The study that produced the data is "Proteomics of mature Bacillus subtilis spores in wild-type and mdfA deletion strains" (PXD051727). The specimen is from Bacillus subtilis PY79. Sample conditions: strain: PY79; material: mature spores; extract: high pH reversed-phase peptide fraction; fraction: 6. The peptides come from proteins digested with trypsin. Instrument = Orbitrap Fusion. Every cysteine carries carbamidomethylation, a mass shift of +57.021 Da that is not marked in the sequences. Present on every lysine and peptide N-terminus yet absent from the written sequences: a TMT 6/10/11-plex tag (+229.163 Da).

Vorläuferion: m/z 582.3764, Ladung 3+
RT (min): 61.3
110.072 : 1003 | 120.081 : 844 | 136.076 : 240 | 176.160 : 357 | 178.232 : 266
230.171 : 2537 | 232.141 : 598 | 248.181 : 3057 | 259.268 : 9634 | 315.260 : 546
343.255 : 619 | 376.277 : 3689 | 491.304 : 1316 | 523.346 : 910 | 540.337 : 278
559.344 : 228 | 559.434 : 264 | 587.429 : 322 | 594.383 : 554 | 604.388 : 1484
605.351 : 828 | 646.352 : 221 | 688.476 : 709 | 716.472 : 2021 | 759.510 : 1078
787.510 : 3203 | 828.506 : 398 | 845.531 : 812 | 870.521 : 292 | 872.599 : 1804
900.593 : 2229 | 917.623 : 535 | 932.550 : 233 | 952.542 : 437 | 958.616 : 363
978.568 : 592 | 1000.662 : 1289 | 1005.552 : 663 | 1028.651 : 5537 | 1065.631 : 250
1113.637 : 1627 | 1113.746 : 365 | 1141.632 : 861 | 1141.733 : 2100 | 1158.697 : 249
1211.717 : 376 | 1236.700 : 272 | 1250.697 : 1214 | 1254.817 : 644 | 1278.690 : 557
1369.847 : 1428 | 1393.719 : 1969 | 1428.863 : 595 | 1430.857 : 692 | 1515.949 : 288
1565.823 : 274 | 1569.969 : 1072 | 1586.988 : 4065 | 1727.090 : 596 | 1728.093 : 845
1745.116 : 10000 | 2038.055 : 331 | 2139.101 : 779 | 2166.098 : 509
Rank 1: KEAIQLLDK [0.99]
Modified residues: only the fixed ones; Chemical formula: C71[13C]12H144N15[15N]3O21; Precursor error: +0.4 ppm; Intensity explained: 52%; Bond coverage: 8 of 8; Species: Bacillus subtilis; Order not fixed by the main ion series: none
What each peak is:
110.072 : 1003 [n/a] | 120.081 : 844 [n/a] | 136.076 : 240 [n/a] | 176.160 : 357 [n/a] | 178.232 : 266 [n/a]
230.171 : 2537 [cleaved tag] | 232.141 : 598 [n/a] | 248.181 : 3057 [n/a] | 259.268 : 9634 [n/a] | 315.260 : 546 [n/a]
343.255 : 619 [n/a] | 376.277 : 3689 [y1] | 491.304 : 1316 [y2] | 523.346 : 910 [n/a] | 540.337 : 278 [n/a]
559.344 : 228 [n/a] | 559.434 : 264 [a1] | 587.429 : 322 [b1] | 594.383 : 554 [n/a] | 604.388 : 1484 [y3]
605.351 : 828 [n/a] | 646.352 : 221 [n/a] | 688.476 : 709 [a2] | 716.472 : 2021 [b2] | 759.510 : 1078 [a3]
787.510 : 3203 [b3] | 828.506 : 398 [y5-NH3] | 845.531 : 812 [y5] | 870.521 : 292 [n/a] | 872.599 : 1804 [a4]
900.593 : 2229 [b4] | 917.623 : 535 [n/a] | 932.550 : 233 [n/a] | 952.542 : 437 [n/a] | 958.616 : 363 [y6]
978.568 : 592 [n/a] | 1000.662 : 1289 [a5] | 1005.552 : 663 [n/a] | 1028.651 : 5537 [b5] | 1065.631 : 250 [n/a]
1113.637 : 1627 [n/a] | 1113.746 : 365 [a6] | 1141.632 : 861 [n/a] | 1141.733 : 2100 [b6] | 1158.697 : 249 [y8]
1211.717 : 376 [n/a] | 1236.700 : 272 [n/a] | 1250.697 : 1214 [n/a] | 1254.817 : 644 [b7] | 1278.690 : 557 [n/a]
1369.847 : 1428 [b8] | 1393.719 : 1969 [n/a] | 1428.863 : 595 [n/a] | 1430.857 : 692 [n/a] | 1515.949 : 288 [n/a]
1565.823 : 274 [n/a] | 1569.969 : 1072 [n/a] | 1586.988 : 4065 [n/a] | 1727.090 : 596 [n/a] | 1728.093 : 845 [n/a]
1745.116 : 10000 [precursor] | 2038.055 : 331 [n/a] | 2139.101 : 779 [n/a] | 2166.098 : 509 [n/a]